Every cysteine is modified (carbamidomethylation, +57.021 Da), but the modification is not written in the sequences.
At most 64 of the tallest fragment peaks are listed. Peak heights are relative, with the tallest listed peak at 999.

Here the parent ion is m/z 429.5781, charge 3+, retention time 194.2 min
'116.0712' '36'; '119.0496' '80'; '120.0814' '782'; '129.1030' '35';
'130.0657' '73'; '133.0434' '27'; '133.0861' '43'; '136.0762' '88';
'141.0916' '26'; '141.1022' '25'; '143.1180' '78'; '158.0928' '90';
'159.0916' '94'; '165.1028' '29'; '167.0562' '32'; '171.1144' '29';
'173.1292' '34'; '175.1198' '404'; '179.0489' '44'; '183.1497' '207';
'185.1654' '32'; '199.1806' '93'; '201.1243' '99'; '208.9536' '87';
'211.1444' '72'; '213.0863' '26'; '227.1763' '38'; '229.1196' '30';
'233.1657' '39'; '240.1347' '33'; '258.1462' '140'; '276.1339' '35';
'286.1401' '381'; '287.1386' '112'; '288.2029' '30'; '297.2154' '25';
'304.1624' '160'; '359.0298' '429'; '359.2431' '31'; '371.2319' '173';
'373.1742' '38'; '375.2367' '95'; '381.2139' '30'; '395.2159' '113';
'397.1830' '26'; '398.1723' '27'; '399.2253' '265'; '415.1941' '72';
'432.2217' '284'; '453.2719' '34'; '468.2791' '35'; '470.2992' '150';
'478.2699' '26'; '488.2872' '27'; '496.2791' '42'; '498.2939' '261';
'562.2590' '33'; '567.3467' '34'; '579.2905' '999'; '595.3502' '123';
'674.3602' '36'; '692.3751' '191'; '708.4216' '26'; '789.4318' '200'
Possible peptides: {"DGLIVPIFQER": 0.99}
Mass error: +7.3 ppm
Cleavages seen: 8 of 10
Taxon: Homo sapiens
Neutral mass: 1285.712 Da
Residues whose order the peaks leave open: D1-L3
Labelled peaks:
- y1 +R, 175.1198
- y2 +E, 304.1624
- y3 +Q, 432.2217
- y4 +F, 579.2905
- y5 +I, 692.3751
- y6 +P, 789.4318
- y6(2+), 395.2159
- b3 +DGL, 286.1401
- b4 +I, 399.2253
- b5 +V, 498.2939
- b6 +P, 595.3502
- y1-17, 158.0928
- y2-17, 287.1386
- y3-17, 415.1941
- y4-17, 562.2590
- y5-18, 674.3602
- b4-18, 381.2139
- a3, 258.1462
- a4, 371.2319
- a5, 470.2992
- int GL-28, 143.1180
- int GL, 171.1144
- int PI-28, 183.1497
- int LI-28, 199.1806
- int PI, 211.1444
- int LI, 227.1763
- int FQ, 276.1339
- imm. F, 120.0814

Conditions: The sample is from Homo sapiens. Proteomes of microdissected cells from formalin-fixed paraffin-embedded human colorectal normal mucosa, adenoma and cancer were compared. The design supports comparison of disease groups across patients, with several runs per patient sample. Conditions of this sample: material: colorectal tissue, microdissected cells (FFPE); clinical group: cancer. enzyme=trypsin. MS/MS fragmentation: HCD.